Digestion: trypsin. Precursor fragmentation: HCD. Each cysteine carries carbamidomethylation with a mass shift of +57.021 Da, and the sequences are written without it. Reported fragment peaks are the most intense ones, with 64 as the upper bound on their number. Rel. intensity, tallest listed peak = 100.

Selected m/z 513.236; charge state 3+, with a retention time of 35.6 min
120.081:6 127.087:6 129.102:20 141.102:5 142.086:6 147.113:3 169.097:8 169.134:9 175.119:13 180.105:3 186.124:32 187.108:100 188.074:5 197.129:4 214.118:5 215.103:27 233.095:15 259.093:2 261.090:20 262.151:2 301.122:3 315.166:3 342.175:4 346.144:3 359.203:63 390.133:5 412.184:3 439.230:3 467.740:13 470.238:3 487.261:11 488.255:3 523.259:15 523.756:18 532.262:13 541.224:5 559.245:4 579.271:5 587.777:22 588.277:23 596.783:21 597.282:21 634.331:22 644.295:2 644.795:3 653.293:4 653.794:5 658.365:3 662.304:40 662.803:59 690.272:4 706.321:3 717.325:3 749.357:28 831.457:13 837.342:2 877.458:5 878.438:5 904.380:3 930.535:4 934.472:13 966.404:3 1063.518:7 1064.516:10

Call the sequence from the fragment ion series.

The 3+ precursor at m/z 513.236 corresponds to a neutral mass of 1536.686 Da.

y ladder as read from the C-terminus, with water plus a proton (19.018) as the base:
y1 175.119: +156.101 = R
y2 262.151: +87.032 = S
y3 359.203: +97.052 = P
y4 487.261: +128.058 = Q
y5 634.331: +147.070 = F
y6 749.357: +115.026 = D
y7 877.458: +128.101 = K
y8 934.472: +57.014 = G
y9 1063.518: +129.046 = E
Remainder from the last y ion to MH+: 474.18 = an unread stretch

Start at 1.007 (a proton) and follow the b series from the N-terminus:
b2 215.103: +214.096 = a gap that fits D + V (order open)
b3 346.144: +131.041 = M
b(n) 904.380: +558.236 = an unread stretch

Across the two ladders, b 346.144 to the complement of y 1063.518: 129.04 = E

Sequence with mass gaps: [gap 214.096]MEEGKDFQPSR.

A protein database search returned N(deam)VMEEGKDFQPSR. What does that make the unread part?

N(deam)V weighs 214.095, for the gap of 214.096.
The whole peptide comes to 1536.688 Da, against 1536.686 measured.

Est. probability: 99%
Explained peaks: {"175.119": "y1 +R", "262.151": "y2 +S", "359.203": "y3 +P", "180.105": "y3²⁺", "487.261": "y4 +Q", "634.331": "y5 +F", "749.357": "y6 +D", "877.458": "y7 +K", "439.230": "y7²⁺", "934.472": "y8 +G", "467.740": "y8²⁺", "1063.518": "y9 +E", "532.262": "y9²⁺", "596.783": "y10²⁺ +E", "662.304": "y11²⁺ +M", "215.103": "b2 +N(deam)V", "346.144": "b3 +M", "904.380": "b8", "342.175": "y3-NH3", "470.238": "y4-NH3", "523.259": "y9-H2O²⁺", "587.777": "y10-H2O²⁺", "653.293": "y11-H2O²⁺", "653.794": "y11-NH3²⁺", "187.108": "a2", "186.124": "internal-GK", "233.095": "internal-ME-CO", "259.093": "internal-EE", "261.090": "internal-ME", "315.166": "internal-EGK", "390.133": "internal-MEE", "120.081": "imm(F)", "523.756": "y9-H2O²⁺ M+1", "588.277": "y10-H2O²⁺ M+1", "597.282": "y10²⁺ M+1", "662.803": "y11²⁺ M+1", "1064.516": "y9 M+1"}